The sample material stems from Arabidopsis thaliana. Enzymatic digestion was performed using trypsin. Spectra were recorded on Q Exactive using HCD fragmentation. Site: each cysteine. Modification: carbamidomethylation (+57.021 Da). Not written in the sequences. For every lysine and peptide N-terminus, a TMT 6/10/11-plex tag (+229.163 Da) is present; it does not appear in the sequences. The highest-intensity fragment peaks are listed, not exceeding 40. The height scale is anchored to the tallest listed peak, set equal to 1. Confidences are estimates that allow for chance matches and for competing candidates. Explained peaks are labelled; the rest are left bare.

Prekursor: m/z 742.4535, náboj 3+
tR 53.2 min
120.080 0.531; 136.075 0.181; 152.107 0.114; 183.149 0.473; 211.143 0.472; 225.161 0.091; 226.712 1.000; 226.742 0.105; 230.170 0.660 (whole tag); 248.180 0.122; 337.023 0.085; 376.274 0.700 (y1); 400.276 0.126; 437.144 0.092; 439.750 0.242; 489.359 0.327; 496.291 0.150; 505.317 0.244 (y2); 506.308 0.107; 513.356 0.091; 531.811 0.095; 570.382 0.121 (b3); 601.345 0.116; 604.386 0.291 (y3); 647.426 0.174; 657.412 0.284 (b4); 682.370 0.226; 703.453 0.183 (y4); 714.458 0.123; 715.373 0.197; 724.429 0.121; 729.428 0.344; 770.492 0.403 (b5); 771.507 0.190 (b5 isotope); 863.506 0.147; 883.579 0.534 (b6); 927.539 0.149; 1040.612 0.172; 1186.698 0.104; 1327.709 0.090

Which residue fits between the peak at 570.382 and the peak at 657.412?
The two peaks differ by 87.030; this matches serine (S), residue mass 87.032.

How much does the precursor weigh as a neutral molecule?
The m/z less the proton mass (1.00728), all multiplied by 3, is 2224.339 Da.

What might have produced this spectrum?
- VLQSLIPIVDQSVVEK [firm]
Probable second peptide in the scan: GLLTDPTLPLLTDSALK (3+), giving 400.276 b2, 489.359 y2, 513.356 b3, 647.426 y4, 729.428 b5, 863.506 y6, 927.539 b7, 1040.612 b8